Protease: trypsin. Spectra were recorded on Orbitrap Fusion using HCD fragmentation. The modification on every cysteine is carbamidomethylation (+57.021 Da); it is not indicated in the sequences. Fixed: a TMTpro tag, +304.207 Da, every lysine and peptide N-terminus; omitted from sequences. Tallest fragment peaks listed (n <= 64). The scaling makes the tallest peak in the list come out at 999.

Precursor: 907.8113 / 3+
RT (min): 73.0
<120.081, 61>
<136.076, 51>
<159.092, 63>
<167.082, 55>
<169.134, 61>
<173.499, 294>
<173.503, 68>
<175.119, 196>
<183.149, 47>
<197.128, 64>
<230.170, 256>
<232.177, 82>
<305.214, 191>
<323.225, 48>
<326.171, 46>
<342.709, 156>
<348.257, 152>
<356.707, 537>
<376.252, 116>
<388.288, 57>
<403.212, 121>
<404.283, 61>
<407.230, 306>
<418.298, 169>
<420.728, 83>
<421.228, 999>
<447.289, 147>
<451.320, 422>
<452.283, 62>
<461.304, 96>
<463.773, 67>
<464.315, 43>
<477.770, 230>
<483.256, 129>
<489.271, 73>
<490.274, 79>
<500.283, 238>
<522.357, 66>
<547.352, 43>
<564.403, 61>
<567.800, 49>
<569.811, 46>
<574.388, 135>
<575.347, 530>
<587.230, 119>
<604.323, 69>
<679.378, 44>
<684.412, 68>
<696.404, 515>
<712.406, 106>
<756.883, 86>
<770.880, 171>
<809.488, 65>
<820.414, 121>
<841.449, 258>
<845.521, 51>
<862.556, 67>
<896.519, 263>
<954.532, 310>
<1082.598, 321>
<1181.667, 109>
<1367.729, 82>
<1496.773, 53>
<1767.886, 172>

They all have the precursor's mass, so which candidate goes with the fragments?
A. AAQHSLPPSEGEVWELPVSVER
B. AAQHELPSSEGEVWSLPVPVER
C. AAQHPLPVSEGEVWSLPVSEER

B, i.e. AAQHELPSSEGEVWSLPVPVER. Matched fragment ions of the b and y series: 6 for A, 22 for B and 6 for C.

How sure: 99%
Annotation: 159.092: W immonium, 169.134: internal PV-CO, 175.119: y1, 197.128: internal PV, 305.214: cleaved tag, 326.171: internal PVE, 348.257: a1, 356.707: b4^2, 376.252: b1, 421.228: b5^2, 447.289: b2, 477.770: b6^2, 483.256: y4-NH3, 500.283: y4, 547.352: a3, 569.811: b8^2, 575.347: b3, 587.230: internal PSSEGE, 604.323: b9-H2O^2, 679.378: y6-NH3, 684.412: a4, 696.404: y6, 712.406: b4, 770.880: b12^2, 809.488: y7, 820.414: b13^2, 841.449: b5, 896.519: y8, 954.532: b6, 1082.598: y9, 1181.667: y10, 1367.729: y12, 1496.773: y13, 1767.886: y16